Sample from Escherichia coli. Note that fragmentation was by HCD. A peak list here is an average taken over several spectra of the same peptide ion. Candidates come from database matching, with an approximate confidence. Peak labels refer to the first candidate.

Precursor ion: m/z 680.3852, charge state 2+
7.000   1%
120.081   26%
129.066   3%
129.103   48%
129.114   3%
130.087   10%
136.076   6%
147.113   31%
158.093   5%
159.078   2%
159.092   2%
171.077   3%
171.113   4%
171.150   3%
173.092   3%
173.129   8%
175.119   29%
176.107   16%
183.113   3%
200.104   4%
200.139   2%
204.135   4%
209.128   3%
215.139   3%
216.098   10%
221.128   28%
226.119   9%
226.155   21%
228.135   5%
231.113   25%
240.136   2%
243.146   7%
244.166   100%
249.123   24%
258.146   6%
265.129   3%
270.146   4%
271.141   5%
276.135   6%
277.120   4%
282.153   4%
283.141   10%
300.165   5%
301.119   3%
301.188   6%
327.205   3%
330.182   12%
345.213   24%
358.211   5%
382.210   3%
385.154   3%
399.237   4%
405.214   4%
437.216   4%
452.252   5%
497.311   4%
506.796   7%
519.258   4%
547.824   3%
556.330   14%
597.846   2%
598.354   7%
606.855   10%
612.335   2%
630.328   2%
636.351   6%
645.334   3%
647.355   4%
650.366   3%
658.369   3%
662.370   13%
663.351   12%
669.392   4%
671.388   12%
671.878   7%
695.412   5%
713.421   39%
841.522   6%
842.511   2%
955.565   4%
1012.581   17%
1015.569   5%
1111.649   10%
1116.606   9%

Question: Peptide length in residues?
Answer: 13 residues in total.

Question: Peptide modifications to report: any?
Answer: No modifications to list.

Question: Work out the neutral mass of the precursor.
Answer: The calculation (m/z − 1.00728) × 2 returns 1358.756 Da.

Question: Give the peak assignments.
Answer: 147.113: y1, 244.166: y2, 345.213: y3, 713.421: y7, 841.522: y8, 955.565: y9, 1012.581: y10, 506.796: y10^2, 1111.649: y11, 556.330: y11^2, 606.855: y12^2, 249.123: b2, 405.214: b4, 519.258: b5, 647.355: b6, 1015.569: b10, 1116.606: b11, 129.103: y1-H2O, 130.087: y1-NH3, 226.155: y2-H2O, 327.205: y3-H2O, 497.311: y5-H2O, 598.354: y6-H2O, 695.412: y7-H2O, 597.846: y12-H2O^2, 231.113: b2-H2O, 330.182: b3-H2O, 630.328: b6-NH3, 221.128: a2, 671.388: p-H2O^2, 671.878: p-NH3^2, 171.113: int(AV), 173.092: int(TA), 240.136: int(TVG-H2O), 243.146: int(NK), 258.146: int(TVG), 270.146: int(PTA), 271.141: int(VGN), 300.165: int(GNK), 399.237: int(VGNK), 120.081: immonium F

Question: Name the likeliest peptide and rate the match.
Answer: {"FTVGNKPTAVTPK": "99%"}

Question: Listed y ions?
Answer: y1, y2, y3, y7, y8, y9, y10, y11 and y12.

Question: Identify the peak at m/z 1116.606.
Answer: m/z 1116.606 is identified as b11, representing the first 11 residues (FTVGNKPTAVT), charge 1+.